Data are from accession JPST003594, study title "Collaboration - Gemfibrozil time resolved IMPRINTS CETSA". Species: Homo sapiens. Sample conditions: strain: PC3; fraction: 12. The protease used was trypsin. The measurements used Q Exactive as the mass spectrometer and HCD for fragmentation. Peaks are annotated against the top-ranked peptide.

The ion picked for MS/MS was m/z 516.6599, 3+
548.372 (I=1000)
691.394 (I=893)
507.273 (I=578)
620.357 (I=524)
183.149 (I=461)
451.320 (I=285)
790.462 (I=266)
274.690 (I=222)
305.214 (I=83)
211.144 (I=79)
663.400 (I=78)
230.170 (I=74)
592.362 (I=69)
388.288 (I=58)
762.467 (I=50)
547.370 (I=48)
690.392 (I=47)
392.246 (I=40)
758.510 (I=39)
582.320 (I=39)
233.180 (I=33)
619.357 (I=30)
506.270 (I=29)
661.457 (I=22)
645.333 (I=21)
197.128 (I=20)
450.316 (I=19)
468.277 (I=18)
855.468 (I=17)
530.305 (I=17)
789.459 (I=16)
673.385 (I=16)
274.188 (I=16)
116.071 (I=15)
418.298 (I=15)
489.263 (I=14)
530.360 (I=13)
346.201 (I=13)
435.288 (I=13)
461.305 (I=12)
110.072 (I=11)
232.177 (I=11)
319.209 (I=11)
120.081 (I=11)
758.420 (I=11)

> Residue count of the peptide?
9 residues.

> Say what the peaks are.
451.320 (y1 +K[TMTpro]) | 548.372 (y2 +P) | 274.690 (y2++) | 661.457 (y3 +I) | 758.510 (y4 +P) | 392.246 (b1 +[TMTpro]-S) | 507.273 (b2 +D) | 620.357 (b3 +I) | 691.394 (b4 +A) | 790.462 (b5 +V) | 530.360 (y2-H2O) | 489.263 (b2-H2O) | 673.385 (b4-H2O) | 592.362 (a3) | 663.400 (a4) | 762.467 (a5) | 183.149 (internal PI-CO) | 197.128 (internal VP) | 211.144 (internal PI) | 305.214 (intact tag)

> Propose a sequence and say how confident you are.
[TMTpro]-SDIAVPIPK[TMTpro] - confident, 99%

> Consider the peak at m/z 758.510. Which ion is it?
The m/z 758.510 peak is y4, meaning the last 4 residues (PIPK), charge 1+.

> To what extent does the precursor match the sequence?
m/z (calc) = 516.6599; error = -0.1 ppm.

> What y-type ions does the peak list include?
y1, y2, y3 and y4.